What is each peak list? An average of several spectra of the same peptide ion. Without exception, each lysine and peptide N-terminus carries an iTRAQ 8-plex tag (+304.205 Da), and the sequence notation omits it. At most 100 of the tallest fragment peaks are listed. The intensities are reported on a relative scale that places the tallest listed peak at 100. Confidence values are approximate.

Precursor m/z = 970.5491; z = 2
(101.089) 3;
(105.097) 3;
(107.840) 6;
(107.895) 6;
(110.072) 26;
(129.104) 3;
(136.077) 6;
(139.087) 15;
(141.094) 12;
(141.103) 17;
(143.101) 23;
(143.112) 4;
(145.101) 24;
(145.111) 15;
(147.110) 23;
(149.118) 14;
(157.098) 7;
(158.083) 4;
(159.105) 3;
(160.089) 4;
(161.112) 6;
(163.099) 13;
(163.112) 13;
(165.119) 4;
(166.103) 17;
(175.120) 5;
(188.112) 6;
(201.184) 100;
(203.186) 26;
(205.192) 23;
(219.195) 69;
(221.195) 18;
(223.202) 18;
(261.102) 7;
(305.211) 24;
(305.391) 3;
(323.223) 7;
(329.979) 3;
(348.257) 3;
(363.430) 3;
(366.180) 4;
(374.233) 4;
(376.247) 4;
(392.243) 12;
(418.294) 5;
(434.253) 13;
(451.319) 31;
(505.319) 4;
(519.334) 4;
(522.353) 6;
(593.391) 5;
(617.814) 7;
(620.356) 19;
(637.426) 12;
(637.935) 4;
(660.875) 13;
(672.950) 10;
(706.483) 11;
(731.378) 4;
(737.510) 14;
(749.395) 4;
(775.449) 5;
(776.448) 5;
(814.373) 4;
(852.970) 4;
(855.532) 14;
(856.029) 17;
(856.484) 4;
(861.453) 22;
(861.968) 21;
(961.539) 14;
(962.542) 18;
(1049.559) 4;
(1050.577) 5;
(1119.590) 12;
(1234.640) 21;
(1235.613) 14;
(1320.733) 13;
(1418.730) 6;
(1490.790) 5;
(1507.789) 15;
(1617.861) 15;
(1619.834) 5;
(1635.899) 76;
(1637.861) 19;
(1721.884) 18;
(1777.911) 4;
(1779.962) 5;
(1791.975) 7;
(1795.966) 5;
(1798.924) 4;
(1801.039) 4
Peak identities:
tag ion: 305.211
b1+: 392.243
y1+: 451.319
b2+: 505.319
y2+: 522.353
y3+: 593.391
b8++: 617.814
b3+: 620.356
y9++: 660.875
y4+: 706.483
b4-H2O+: 731.378
b4+: 749.395
precursor-H2O++: 961.539
b7+: 1119.590
b8+: 1234.640
y9+: 1320.733
b10+: 1418.730
Top hit: SLDEVRDDIAAK
Est. probability: 99%
Modifications: only the fixed ones
Molecular formula: C69[13C]14H142N22[15N]2O28
Explained intensity: 18%
Source protein: Periplasmic chaperone PpiD (ppiD, P0ADY1)
Position in protein: 363-374
Stretches of unproven order: V5-D7

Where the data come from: Organism: Escherichia coli. Precursors were fragmented using HCD.